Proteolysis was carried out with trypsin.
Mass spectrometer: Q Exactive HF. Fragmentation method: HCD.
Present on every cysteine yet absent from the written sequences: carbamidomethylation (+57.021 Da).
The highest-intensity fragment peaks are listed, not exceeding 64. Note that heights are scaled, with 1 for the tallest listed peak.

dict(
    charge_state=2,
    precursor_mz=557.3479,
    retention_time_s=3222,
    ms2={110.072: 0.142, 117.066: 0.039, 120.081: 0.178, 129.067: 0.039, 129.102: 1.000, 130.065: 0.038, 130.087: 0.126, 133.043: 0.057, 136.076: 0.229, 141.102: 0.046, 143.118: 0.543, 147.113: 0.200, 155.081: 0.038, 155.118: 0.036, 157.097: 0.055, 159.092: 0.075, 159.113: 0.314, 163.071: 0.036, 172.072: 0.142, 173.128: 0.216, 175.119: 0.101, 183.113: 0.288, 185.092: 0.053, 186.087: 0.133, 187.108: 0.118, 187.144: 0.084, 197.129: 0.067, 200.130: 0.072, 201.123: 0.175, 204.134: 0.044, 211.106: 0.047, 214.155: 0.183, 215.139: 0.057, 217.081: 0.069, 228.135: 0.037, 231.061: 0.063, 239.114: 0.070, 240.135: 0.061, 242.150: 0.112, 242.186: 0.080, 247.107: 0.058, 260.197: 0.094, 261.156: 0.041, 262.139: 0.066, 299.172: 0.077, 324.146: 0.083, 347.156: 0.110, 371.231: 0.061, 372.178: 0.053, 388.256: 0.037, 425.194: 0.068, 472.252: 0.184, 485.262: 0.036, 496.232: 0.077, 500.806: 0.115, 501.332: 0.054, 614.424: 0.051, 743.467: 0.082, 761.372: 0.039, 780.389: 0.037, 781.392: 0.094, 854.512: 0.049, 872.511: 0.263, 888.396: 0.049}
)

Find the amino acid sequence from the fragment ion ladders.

The precursor at m/z 557.3479, charge 2+, has a neutral mass of 1112.681 Da.

Beginning at water plus a proton (19.018), read the y ions from the C-terminus:
y1 147.113: +128.095 = K
y2 260.197: +113.084 = L/I
y3 388.256: +128.059 = Q
y5 614.424: +226.168 = tentatively L/I + L/I
y6 743.467: +129.043 = E
y7 872.511: +129.044 = E
MH+ exceeds the last y ion by 241.18, corresponding to tentatively K + L/I, order unknown

b ions: N-terminus first, starting mass one proton (1.007):
b2 242.186: +241.179 = tentatively K + L/I, order unknown
b3 371.231: +129.045 = E

Partial sequence: [241.179]EE[226.168]QLK. L = Leu or Ile.

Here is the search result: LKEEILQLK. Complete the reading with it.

LK weighs 241.179, for the gap of 241.179.
IL weighs 226.168, for the gap of 226.168.
Peptide mass: 1112.681 Da (calculated).

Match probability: 99%
Assignments: y1-H2O+ at 129.10, y1-NH3+ at 130.09, y1+ at 147.11, b2+ at 242.19, y2+ at 260.20, b3+ at 371.23, y3+ at 388.26, y8++ at 500.81, y5+ at 614.42, y6+ at 743.47, y7+ at 872.51